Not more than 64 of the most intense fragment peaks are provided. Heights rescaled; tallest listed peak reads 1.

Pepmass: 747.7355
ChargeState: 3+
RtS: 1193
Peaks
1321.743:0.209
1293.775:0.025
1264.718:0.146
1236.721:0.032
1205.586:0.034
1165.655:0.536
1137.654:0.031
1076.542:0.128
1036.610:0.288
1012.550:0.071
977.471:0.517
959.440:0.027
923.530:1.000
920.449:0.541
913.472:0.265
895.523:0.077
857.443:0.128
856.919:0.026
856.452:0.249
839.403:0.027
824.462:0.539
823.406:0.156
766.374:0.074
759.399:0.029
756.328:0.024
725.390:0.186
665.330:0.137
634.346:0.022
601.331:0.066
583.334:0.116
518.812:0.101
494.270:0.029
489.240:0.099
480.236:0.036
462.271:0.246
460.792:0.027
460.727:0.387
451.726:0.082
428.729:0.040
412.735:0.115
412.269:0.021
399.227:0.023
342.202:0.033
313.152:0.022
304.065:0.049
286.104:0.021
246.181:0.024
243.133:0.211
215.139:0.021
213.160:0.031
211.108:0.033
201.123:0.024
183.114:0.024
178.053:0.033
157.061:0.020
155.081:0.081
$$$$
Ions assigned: 246.181 [y2 +VK] | 494.270 [y4 +M(+15.99)T] | 665.330 [y6 +GN] | 766.374 [y7 +T] | 823.406 [y8 +G] | 920.449 [y9 +P] | 460.727 [y9²⁺] | 977.471 [y10 +G] | 489.240 [y10²⁺] | 1076.542 [y11 +V] | 1205.586 [y12 +E] | 412.269 [b4] | 725.390 [b7 +PTD] | 824.462 [b8 +V] | 412.735 [b8²⁺] | 923.530 [b9 +V] | 462.271 [b9²⁺] | 1036.610 [b10 +L] | 518.812 [b10²⁺] | 1165.655 [b11 +E] | 583.334 [b11²⁺] | 1264.718 [b12 +V] | 1321.743 [b13 +G] | 601.331 [y6-CH4SO] | 759.399 [y8-CH4SO] | 856.452 [y9-CH4SO] | 428.729 [y9-CH4SO²⁺] | 451.726 [y9-H2O²⁺] | 913.472 [y10-CH4SO] | 480.236 [y10-H2O²⁺] | 155.081 [internal GP] | 183.114 [internal TV-H2O] | 201.123 [internal TV] | 213.160 [internal VL] | 215.139 [internal LE-CO] | 243.133 [internal LE] | 313.152 [internal GPGT] | 342.202 [internal VLE] | 399.227 [internal LEVG]
Proposed sequence: AALRPTDVVLEVGPGTGNM(+15.99)TVK (confident, 99%)
Matched intensity: 91% | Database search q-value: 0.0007 | Protein: Dimethyladenosine transferase (DIMT1, Q9UNQ2) | Location: 52-73

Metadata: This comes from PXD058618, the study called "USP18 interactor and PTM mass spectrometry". The sample was taken from Homo sapiens. Sample conditions: strain: HEK293T; material: cells (immunoprecipitate gel band); extract: anti-FLAG immunoprecipitation. Proteins were proteolysed with trypsin. The spectra come from Q Exactive HF, and fragmentation was by HCD.